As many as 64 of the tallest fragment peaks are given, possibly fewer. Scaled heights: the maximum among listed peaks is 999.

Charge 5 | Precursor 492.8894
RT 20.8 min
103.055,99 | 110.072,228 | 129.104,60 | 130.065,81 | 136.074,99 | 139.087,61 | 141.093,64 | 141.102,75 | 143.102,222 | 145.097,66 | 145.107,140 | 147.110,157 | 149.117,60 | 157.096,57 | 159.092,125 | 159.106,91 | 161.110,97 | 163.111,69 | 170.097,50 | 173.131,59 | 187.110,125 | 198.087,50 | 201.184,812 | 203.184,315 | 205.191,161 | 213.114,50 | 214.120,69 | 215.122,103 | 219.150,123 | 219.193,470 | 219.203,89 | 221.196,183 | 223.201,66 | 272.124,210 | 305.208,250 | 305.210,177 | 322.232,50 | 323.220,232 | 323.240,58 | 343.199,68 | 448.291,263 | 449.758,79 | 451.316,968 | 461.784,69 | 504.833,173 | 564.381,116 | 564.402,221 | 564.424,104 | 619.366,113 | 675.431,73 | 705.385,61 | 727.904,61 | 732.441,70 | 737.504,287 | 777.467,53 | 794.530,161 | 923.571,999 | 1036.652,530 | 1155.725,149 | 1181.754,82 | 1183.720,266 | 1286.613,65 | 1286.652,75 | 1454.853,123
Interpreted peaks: b3+ (923.571); y1+ (451.316); b4+ (1036.652); b1+ (737.504); b5+ (1183.720); y2+ (564.402); int(VGD) (272.124); intact tag (305.210); b2+ (794.530); a5+ (1155.725); b8+ (1454.853); y3-NH3+ (675.431); b9++ (777.467)
Rank 1: [+304.2054]-K[+304.2054]GELFVGDVNTQLK[+304.2054]
Match probability: 0.99
Molecular formula: C90[13C]21H186N27[15N]3O31; Precursor error: -16.6 ppm; Matched intensity: 39%; Observed mass: 2459.411 Da; Order not fixed by the main ion series: V6-D8, N10-Q12

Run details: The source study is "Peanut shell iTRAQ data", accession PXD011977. Organism(s): Arachis hypogaea. Sample details: run type: fraction series; material: shell; extract: high-pH reversed-phase peptide fraction; itraq channels: mixed treatment conditions. Digestion of the proteins employed trypsin. These spectra were measured on TripleTOF 5600.